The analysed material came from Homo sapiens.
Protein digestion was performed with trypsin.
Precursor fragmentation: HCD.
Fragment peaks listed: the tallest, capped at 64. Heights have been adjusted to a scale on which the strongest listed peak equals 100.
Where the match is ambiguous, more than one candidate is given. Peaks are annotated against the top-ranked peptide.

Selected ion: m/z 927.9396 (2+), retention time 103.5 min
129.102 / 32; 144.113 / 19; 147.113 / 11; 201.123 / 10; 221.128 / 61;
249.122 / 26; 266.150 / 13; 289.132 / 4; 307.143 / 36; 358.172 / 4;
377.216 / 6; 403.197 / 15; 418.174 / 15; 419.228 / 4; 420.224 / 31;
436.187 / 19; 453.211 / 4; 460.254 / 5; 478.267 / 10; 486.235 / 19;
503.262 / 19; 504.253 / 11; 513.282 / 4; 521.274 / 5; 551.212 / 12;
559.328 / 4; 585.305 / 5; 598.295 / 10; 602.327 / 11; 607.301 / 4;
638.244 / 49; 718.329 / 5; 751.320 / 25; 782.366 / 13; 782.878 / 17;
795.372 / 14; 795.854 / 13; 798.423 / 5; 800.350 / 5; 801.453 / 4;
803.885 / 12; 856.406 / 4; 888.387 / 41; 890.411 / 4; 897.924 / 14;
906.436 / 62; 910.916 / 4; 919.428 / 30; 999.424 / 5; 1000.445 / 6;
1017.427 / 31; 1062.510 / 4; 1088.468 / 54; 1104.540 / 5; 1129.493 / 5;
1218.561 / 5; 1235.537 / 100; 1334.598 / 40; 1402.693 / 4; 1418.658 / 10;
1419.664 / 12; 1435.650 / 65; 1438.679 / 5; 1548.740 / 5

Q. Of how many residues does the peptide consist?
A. Length: 15 residues.

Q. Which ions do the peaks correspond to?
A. 129.102 [y1-H2O]; 147.113 [y1]; 201.123 [TV internal]; 289.132 [y2-H2O]; 307.143 [y2]; 377.216 [FKT internal]; 403.197 [b3-NH3]; 418.174 [y3-H2O]; 419.228 [TVFA internal]; 420.224 [b3]; 436.187 [y3]; 453.211 [HISD internal]; 503.262 [b4-H2O]; 521.274 [b4]; 551.212 [y4]; 602.327 [b5-H2O]; 638.244 [y5]; 718.329 [y12²⁺]; 751.320 [y6]; 782.366 [y13²⁺]; 888.387 [y7]; 919.428 [parent-NH3²⁺]; 999.424 [y8-H2O]; 1017.427 [y8]; 1088.468 [y9]; 1104.540 [b9]; 1235.537 [y10]; 1334.598 [y11]; 1435.650 [y12]; 1548.740 [b13]

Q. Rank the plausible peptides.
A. (+43.01)-TFKTVFAEHISDEC(+57.02)K
Estimated probability: 85%
Alternative assignments: TFK(+43.01)TVFAEHISDEC(+57.02)K, 15%
The peaks do not settle the modification site.

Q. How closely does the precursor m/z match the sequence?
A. That is an error of +1.5 ppm, since the calculated m/z is 927.9382.